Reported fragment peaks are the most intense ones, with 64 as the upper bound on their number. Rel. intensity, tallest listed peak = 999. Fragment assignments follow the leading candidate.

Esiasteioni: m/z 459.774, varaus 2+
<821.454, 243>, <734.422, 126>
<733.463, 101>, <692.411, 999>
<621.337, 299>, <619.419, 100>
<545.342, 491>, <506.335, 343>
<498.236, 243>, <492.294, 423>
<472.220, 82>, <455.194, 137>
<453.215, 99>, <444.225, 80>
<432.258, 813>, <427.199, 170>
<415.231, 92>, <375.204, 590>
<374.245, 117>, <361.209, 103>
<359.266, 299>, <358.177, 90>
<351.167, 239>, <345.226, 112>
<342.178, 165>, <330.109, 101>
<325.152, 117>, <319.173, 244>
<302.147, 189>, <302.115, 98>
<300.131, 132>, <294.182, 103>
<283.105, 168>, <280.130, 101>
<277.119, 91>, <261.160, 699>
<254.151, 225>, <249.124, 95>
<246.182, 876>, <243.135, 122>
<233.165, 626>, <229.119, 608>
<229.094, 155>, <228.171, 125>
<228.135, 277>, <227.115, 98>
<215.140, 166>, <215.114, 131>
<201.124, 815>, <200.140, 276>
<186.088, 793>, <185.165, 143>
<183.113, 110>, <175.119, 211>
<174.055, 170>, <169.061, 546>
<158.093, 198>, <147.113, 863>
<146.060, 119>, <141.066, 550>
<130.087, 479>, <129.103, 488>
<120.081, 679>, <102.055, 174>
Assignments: imm(F) 120.08, y1-H2O 129.10, y1-NH3 130.09, y1 147.11, a2 158.09, b2-NH3 169.06, b2 186.09, y2-H2O 228.17, y2 246.18, b3-NH3 283.11, b3 300.13, int. NNL 342.18, y3 359.27, int. LFI 374.25, int. NLF 375.20, y4 506.34, y5 619.42, y6 733.46
Call: ANNLFIVK (confident)
Modified residues: none
Elemental formula: C43H71N11O11
Share of listed intensity explained: 38%
Bonds covered: 6 of 7
Protein: Ethanolamine ammonia-lyase small subunit (eutC, Q8RH35)
Protein positions: 118-125
Taxon: Fusobacterium nucleatum
Order taken from the database: A1-N2
Another precursor seems to contribute: ANIEFGLR (2+), giving y1 175.12, y3 345.23, y4 492.29, y5 621.34, y6 734.42

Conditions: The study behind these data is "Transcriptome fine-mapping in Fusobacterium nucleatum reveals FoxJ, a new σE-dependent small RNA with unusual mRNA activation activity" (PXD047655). Derived from Fusobacterium nucleatum subsp. nucleatum ATCC 23726. Recorded for this sample: strain: ATCC 23726; material: cells; genome: NZ_CP028109.1. Protease used: trypsin. The instrument was Orbitrap Fusion, and the fragmentation method was HCD.